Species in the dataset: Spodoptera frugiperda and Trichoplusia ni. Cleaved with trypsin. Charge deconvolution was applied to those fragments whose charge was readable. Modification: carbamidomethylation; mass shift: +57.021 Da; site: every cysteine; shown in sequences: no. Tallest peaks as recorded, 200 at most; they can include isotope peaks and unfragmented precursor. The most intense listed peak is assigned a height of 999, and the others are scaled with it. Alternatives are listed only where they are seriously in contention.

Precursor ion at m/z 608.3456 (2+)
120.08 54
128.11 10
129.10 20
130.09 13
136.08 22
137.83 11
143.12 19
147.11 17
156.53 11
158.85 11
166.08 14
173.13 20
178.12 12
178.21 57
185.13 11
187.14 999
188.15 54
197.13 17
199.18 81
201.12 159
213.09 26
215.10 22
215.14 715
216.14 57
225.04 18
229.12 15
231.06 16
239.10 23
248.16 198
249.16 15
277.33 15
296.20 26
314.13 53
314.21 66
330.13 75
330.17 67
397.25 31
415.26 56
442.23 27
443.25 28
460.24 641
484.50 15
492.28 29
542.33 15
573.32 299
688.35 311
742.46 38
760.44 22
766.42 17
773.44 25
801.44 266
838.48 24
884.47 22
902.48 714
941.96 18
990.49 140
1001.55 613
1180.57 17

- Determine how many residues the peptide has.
  11 amino acid residues.

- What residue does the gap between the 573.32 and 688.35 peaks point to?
  Observed 115.03, residue mass 115.03, matched to aspartate (D).

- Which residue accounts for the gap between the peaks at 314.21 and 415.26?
  Observed difference: 101.05. Matching residue: threonine (T). Residue mass: 101.05.

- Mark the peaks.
  187.14 [a2], 215.14 [b2], 902.48 [y8], 460.24 [y4], 1001.55 [y9], 688.35 [y6], 573.32 [y5], 801.44 [y7], 248.16 [y2], 201.12 [internal VT], 330.17 [internal TLD], 314.21 [b3], 216.14 [b2 iso1], 415.26 [b4], 188.15 [a2 iso1], 314.13 [internal PDT], 397.25 [b4-H2O], 492.28 [y9-H2O++], 443.25 [internal TLDL], 442.23 [y4-H2O], 296.20 [b3-H2O], 213.09 [internal PD], 884.47 [y8-H2O], 173.13 [internal VT-CO], 129.10 [y1-H2O], 197.13 [b2-H2O], 147.11 [y1], 249.16 [y2 iso1], 229.12 [internal LD], 130.09 [y1-NH3]

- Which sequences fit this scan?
  TLVTLDLPDTK
Confidence in the match: very high

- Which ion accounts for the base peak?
  The ion observed at m/z 187.14 is a2. It represents the first 2 residues (TL), charge 1+, minus CO.

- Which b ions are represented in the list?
  b2, b3 and b4.

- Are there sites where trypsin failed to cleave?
  None were missed.